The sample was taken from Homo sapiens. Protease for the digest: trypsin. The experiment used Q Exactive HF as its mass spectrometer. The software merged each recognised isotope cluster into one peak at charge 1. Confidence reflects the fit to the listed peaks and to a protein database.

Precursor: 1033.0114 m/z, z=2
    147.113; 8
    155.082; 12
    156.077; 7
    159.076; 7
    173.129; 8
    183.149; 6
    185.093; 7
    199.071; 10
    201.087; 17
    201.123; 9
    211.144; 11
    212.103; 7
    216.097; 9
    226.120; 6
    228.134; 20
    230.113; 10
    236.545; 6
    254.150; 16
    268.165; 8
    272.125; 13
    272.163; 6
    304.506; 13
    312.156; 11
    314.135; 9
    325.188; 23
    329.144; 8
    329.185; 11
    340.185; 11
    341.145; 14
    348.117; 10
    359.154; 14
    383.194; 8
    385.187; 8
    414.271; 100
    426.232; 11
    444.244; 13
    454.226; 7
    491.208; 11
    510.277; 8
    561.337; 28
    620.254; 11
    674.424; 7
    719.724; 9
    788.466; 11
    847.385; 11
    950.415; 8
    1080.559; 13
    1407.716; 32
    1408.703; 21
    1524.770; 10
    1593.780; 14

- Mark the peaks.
  y1 +K 147.113
y4 +PGL 414.271
y5 +F 561.337
y6 +L 674.424
y7 +N 788.466
y9 +YE 1080.559
y12 +PTE 1407.716
y14 +AD 1593.780
b3 +AAE 272.125
b4 +S 359.154
b4-H2O 341.145
b5-H2O 454.226
int. SLA-H2O 254.150
int. PGL 268.165
int. SLA 272.163
int. DPT 314.135
int. PTEYE 620.254

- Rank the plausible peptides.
  * AAESLADPTEYENLFPGLK, 99%

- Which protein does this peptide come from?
  Coatomer subunit beta' (COPB2, P35606), residues 784 to 802.

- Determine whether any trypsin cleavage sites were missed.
  There are none.

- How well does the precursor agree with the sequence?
  Referenced to the computed m/z of 1033.0099, the error is +1.5 ppm.

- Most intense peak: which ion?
  m/z 414.271, ion y4, the last 4 residues (PGLK), charge 1+.